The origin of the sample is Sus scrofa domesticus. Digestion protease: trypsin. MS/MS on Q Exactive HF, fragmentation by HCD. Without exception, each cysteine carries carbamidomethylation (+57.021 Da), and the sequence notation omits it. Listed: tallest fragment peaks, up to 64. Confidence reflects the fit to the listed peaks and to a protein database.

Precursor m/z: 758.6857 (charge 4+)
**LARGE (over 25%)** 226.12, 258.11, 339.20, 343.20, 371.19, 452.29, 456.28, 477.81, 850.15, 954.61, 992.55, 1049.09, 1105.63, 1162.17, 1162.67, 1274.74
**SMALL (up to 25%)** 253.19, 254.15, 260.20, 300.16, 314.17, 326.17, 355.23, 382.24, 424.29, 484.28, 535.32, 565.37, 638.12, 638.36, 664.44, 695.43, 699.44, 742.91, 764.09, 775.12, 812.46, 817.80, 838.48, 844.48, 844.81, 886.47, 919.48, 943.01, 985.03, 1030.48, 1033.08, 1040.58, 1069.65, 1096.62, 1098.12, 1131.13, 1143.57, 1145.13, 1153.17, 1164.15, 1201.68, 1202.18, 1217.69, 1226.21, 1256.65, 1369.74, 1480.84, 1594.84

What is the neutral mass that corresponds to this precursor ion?
3030.714 Da. Working: subtract the proton mass 1.00728 from the m/z, then multiply by 4.

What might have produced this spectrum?
IAEGIPQLLIVLTADRSGDDVRGPSVVLK, probability 0.99

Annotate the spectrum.
internal PQ 226.12 | internal AEG 258.11 | y2+ 260.20 | internal EGI 300.16 | b3+ 314.17 | internal IPQ 339.20 | a4+ 343.20 | internal QLL 355.23 | b4+ 371.19 | internal IPQL 452.29 | a5+ 456.28 | y9++ 477.81 | b5+ 484.28 | y10++ 535.32 | internal PQLLI 565.37 | internal PQLLIV 664.44 | y7+ 699.44 | y14++ 742.91 | y22+++ 775.12 | y23+++ 817.80 | y24+++ 850.15 | y17++ 886.47 | y18++ 943.01 | y9+ 954.61 | y19++ 992.55 | y20-NH3++ 1040.58 | y20++ 1049.09 | y10+ 1069.65 | y21-H2O++ 1096.62 | y21++ 1105.63 | y22-H2O++ 1153.17 | y22++ 1162.17 | y22++ 13C 1162.67 | y23-NH3++ 1217.69 | y23++ 1226.21 | y24++ 1274.74

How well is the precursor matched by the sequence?
Theory gives m/z 758.6842; the error is then +2.0 ppm.